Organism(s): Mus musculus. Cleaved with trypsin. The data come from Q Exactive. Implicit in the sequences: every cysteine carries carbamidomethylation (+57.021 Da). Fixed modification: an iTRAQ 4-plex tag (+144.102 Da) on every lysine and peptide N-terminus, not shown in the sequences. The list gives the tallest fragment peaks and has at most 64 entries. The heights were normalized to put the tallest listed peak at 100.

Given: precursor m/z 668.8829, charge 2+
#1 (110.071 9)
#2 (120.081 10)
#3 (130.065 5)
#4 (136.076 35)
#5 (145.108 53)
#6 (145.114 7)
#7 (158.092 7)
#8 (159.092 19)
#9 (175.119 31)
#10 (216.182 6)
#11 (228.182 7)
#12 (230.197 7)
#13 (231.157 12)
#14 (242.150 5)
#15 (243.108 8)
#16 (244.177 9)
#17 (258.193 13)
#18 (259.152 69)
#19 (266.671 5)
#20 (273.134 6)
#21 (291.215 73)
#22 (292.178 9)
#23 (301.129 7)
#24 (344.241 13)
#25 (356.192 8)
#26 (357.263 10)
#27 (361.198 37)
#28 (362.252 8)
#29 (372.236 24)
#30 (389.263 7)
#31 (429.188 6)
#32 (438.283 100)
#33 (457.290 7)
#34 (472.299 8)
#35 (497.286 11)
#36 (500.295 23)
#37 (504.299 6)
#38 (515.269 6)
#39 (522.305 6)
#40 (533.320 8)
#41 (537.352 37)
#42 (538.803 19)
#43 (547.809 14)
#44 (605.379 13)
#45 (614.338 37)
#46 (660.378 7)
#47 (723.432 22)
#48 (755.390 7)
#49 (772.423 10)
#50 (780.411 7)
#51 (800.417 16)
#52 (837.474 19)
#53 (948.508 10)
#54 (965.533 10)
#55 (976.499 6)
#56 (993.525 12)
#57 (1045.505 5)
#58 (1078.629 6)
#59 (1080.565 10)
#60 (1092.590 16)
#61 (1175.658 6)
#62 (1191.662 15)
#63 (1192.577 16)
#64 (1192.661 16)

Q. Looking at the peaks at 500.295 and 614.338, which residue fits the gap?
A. gap=114.043; residue=asparagine (N); residue mass=114.043

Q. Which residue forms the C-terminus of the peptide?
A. Lysine, K.

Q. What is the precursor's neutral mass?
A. The value is 1335.751 Da, the product of (m/z − 1.00728) and 2.

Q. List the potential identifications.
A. NIQNWVFK
Assignment confidence: 99%

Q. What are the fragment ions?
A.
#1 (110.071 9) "unknown"
#2 (120.081 10) "F immonium"
#3 (130.065 5) "unknown"
#4 (136.076 35) "unknown"
#5 (145.108 53) "whole tag"
#6 (145.114 7) "unknown"
#7 (158.092 7) "unknown"
#8 (159.092 19) "W immonium"
#9 (175.119 31) "unknown"
#10 (216.182 6) "unknown"
#11 (228.182 7) "unknown"
#12 (230.197 7) "unknown"
#13 (231.157 12) "a1"
#14 (242.150 5) "IQ internal"
#15 (243.108 8) "QN internal"
#16 (244.177 9) "unknown"
#17 (258.193 13) "unknown"
#18 (259.152 69) "b1"
#19 (266.671 5) "unknown"
#20 (273.134 6) "NW-CO internal"
#21 (291.215 73) "y1"
#22 (292.178 9) "unknown"
#23 (301.129 7) "NW internal"
#24 (344.241 13) "a2"
#25 (356.192 8) "IQN internal"
#26 (357.263 10) "unknown"
#27 (361.198 37) "unknown"
#28 (362.252 8) "unknown"
#29 (372.236 24) "b2"
#30 (389.263 7) "unknown"
#31 (429.188 6) "QNW internal"
#32 (438.283 100) "y2"
#33 (457.290 7) "unknown"
#34 (472.299 8) "a3"
#35 (497.286 11) "unknown"
#36 (500.295 23) "b3"
#37 (504.299 6) "unknown"
#38 (515.269 6) "unknown"
#39 (522.305 6) "unknown"
#40 (533.320 8) "unknown"
#41 (537.352 37) "y3"
#42 (538.803 19) "unknown"
#43 (547.809 14) "unknown"
#44 (605.379 13) "unknown"
#45 (614.338 37) "b4"
#46 (660.378 7) "precursor-NH3(2+)"
#47 (723.432 22) "y4"
#48 (755.390 7) "unknown"
#49 (772.423 10) "a5"
#50 (780.411 7) "unknown"
#51 (800.417 16) "b5"
#52 (837.474 19) "y5"
#53 (948.508 10) "y6-NH3"
#54 (965.533 10) "y6"
#55 (976.499 6) "unknown"
#56 (993.525 12) "unknown"
#57 (1045.505 5) "unknown"
#58 (1078.629 6) "unknown"
#59 (1080.565 10) "unknown"
#60 (1092.590 16) "unknown"
#61 (1175.658 6) "unknown"
#62 (1191.662 15) "unknown"
#63 (1192.577 16) "unknown"
#64 (1192.661 16) "unknown"

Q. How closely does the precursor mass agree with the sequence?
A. The m/z calculates to 668.8844, so the error is -2.3 ppm.

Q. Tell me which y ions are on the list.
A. y1, y2, y3, y4, y5 and y6.

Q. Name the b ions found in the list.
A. b1, b2, b3, b4 and b5.

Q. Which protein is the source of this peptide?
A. Dynein axonemal heavy chain 8 (Dnah8, Q91XQ0), residues 1714 to 1721.